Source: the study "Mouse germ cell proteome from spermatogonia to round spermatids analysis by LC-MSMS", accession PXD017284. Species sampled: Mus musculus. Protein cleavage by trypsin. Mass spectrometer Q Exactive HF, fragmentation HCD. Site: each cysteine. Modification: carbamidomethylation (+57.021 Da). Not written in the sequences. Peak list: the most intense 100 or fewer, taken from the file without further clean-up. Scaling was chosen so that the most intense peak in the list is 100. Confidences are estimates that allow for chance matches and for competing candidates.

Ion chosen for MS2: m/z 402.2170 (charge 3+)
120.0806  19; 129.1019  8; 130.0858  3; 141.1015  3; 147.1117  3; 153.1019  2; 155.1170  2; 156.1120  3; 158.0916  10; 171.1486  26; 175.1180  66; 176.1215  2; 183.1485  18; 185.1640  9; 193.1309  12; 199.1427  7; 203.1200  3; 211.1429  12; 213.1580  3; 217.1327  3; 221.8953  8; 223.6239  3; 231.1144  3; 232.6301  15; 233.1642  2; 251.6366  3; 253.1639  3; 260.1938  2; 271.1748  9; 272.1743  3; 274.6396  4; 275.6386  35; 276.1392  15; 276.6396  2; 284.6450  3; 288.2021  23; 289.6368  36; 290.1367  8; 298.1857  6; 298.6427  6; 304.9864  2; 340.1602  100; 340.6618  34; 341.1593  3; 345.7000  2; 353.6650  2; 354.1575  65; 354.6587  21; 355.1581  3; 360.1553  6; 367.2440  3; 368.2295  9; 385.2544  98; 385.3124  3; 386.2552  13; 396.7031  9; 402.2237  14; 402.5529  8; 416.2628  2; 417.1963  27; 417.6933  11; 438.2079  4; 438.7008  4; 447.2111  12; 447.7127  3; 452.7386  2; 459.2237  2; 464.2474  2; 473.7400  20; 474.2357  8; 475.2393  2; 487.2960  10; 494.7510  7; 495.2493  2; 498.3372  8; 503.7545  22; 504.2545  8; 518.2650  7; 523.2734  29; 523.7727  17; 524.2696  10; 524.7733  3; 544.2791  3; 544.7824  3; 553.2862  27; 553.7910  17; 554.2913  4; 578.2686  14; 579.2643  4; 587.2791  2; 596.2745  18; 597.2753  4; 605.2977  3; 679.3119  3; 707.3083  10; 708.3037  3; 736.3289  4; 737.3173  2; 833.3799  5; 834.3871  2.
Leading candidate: VVLPMELPIR with a calcium ion in place of two protons (+37.947 Da); the site is not settled [90%]
Matched peaks:
158.09: y1-NH3
171.15: a2
175.12: y1
176.12: y1 M+1
193.13: y3²⁺
199.14: b2
271.17: y2-NH3
288.20: y2
367.24: y3-H2O
368.23: y3-NH3
385.25: y3
386.26: y3 M+1
438.21: y7-H2O²⁺
438.70: y7-NH3²⁺
447.21: y7²⁺
447.71: y7²⁺ M+1
494.75: y8-H2O²⁺
495.25: y8-H2O²⁺ M+1
498.34: y4
503.75: y8²⁺
504.25: y8²⁺ M+1
544.28: y9-H2O²⁺
544.78: y9-H2O²⁺ M+1
553.29: y9²⁺
553.79: y9²⁺ M+1
554.29: y9²⁺ M+2
679.31: a6
707.31: b6